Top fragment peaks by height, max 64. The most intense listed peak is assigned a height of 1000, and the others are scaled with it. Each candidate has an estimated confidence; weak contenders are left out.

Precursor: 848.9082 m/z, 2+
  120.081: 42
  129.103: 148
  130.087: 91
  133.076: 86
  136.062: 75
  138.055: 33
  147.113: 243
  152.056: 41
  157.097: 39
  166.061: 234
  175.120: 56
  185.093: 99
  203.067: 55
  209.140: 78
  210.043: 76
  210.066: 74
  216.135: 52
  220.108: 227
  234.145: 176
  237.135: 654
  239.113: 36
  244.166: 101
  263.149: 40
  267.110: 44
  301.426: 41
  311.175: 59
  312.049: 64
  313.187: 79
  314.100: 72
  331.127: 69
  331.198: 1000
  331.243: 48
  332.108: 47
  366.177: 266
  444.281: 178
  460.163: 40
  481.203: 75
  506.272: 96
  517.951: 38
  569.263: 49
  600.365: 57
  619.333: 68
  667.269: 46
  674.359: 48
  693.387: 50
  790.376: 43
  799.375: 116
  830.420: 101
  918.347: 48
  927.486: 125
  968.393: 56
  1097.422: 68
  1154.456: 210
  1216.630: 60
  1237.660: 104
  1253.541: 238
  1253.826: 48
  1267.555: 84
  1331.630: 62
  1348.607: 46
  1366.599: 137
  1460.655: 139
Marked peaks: 147.113 (y1 +K), 234.145 (y2 +S), 331.198 (y3 +P), 444.281 (y4 +I), 600.365 (y6 +GV), 1331.630 (y13), 1460.655 (y14 +E), 799.375 (y15^2 +H), 237.135 (b2 +VH), 366.177 (b3 +E), 481.203 (b4 +N[Deamidated]), 667.269 (b6 +GE), 968.393 (b9 +ETA), 1097.422 (b10 +E), 1154.456 (b11 +G), 1253.541 (b12 +V), 1366.599 (b13 +I), 129.103 (y1-18), 130.087 (y1-17), 216.135 (y2-18), 313.187 (y3-18), 790.376 (y15-18^2), 1348.607 (b13-18), 209.140 (a2), 157.097 (int GV), 185.093 (int PS), 239.113 (int HE-28), 267.110 (int HE)
Suggested sequence: VHEN[Deamidated]GEETAEGVIPSK
Confidence in the match: high, 99%
PTMs: deamidation on N4
Protein match: Disks large homolog 1 (dlg-1, G5ECY0)
Species: Caenorhabditis elegans
Measured neutral mass: 1695.802 Da

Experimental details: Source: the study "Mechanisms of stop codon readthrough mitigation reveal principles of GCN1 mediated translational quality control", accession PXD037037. The study covers Caenorhabditis elegans and Homo sapiens. Proteins were proteolysed with trypsin. Instrument used: Q Exactive HF. Fragmentation used: HCD.